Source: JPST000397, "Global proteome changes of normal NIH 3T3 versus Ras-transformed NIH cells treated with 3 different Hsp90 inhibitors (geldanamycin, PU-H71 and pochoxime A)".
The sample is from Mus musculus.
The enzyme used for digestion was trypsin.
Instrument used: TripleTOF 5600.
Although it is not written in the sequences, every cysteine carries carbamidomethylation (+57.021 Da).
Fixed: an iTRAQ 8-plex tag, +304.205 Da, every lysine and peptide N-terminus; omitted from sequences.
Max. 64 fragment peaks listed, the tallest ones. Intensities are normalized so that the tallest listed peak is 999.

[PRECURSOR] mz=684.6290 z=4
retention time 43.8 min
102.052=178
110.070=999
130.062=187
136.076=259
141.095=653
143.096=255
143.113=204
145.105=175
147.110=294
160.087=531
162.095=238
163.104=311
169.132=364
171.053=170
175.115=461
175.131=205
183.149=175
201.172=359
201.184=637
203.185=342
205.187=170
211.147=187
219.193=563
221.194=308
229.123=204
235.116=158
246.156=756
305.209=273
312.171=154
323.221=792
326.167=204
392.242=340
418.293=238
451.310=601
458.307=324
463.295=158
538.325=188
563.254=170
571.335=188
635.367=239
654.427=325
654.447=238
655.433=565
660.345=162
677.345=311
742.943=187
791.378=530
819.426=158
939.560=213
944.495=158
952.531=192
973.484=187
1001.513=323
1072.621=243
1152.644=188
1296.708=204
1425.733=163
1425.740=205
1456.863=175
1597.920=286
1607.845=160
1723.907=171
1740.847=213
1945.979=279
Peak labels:
| m/z | ion |
|---|---|
| 110.070 | Imm-H |
| 246.156 | y2 |
| 791.378 | y7 |
| 175.115 | y1 |
| 392.242 | b1 |
| 1001.513 | y9 |
| 1597.920 | b13 |
| 305.209 | tag ion |
| 1072.621 | b8 |
| 326.167 | int PLD |
| 1152.644 | b19 2+ |
| 742.943 | b12 2+ |
| 563.254 | y5 |
ID: SIIGSPGRPFPALHPLDIMADAR
Estimated confidence: 90%
PTMs: only the fixed ones; Error: -1.0 ppm; Explained intensity: 26%; Bond coverage: 10 of 22; Taxon: Mus musculus; Order not fixed by the main ion series: I2-R8, P9-A12, P15-L16, D17-I18, A20-D21